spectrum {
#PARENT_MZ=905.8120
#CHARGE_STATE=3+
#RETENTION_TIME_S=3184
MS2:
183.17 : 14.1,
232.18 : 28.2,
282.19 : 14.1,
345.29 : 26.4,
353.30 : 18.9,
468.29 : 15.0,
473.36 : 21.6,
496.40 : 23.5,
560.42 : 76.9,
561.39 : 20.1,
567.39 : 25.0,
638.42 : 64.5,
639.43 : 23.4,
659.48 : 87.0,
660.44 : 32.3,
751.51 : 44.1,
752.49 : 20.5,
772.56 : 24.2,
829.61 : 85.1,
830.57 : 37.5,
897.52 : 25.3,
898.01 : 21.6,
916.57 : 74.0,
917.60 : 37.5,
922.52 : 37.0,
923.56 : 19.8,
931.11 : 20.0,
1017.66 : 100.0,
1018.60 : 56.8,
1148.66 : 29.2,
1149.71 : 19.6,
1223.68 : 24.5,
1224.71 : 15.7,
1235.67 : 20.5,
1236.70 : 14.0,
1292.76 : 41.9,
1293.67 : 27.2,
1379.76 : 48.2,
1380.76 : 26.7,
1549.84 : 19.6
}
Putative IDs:
1. VGEPIAAIGNPFGLSGSMTSGIVSQLGR	secure, 99%
Mods: none
Share of listed intensity explained: 92%
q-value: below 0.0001
Organism: Nitrosopumilus maritimus
Measured neutral mass: 2714.414 Da
Residues the ladder does not order: V1-I5, G9-N10, P11-F12, G27-R28
Fragment assignments: y2 (232.18); y3 (345.29); a5 (468.29); y4 (473.36); b5 (496.40); y5 (560.42); y5 13C (561.39); b6 (567.39); b7 (638.42); b7 13C (639.43); y6 (659.48); y6 13C (660.44); b8 (751.51); b8 13C (752.49); y7 (772.56); y8 (829.61); y8 13C (830.57); y18^2+ (897.52); y9 (916.57); y9 13C (917.60); b10 (922.52); b10 13C (923.56); y10 (1017.66); y10 13C (1018.60); y11 (1148.66); b13 (1223.68); b13 13C (1224.71); y12 (1235.67); y12 13C (1236.70); y13 (1292.76); y13 13C (1293.67); y14 (1379.76); y14 13C (1380.76); y16 (1549.84)

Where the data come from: The material is from Nitrosopumilus maritimus SCM1. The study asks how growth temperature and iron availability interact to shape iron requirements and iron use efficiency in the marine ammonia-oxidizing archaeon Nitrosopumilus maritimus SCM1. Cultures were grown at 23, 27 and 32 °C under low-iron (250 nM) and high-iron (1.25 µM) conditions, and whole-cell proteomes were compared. Sample details: strain: SCM1; material: whole cells; medium: trace metal clean medium with 1 mM ammonia. Cleavage enzyme: trypsin. These spectra were measured on Orbitrap Fusion. Low-resolution MS/MS; allow 0.5 m/z on fragment masses.